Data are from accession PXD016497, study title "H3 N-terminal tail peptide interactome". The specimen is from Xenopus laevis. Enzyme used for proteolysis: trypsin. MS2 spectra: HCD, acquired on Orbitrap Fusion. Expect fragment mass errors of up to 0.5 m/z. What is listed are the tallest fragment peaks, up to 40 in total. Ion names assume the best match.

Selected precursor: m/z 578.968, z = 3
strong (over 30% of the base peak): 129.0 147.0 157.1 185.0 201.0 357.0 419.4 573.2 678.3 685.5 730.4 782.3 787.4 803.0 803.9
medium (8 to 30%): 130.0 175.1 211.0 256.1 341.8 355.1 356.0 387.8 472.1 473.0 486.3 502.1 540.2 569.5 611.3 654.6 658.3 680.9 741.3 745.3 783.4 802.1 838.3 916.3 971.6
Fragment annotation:
129.0,y1-18
147.0,y1
502.1,y4
573.2,p-18^3
658.3,y6
730.4,y13^2
787.4,y7
803.9,y14^2
916.3,y8
Matches:
- KFDLDEAEEGVKNLK	firm, 99%
PTMs: none
Chemical formula: C76H123N19O27
Intensity explained: 30%
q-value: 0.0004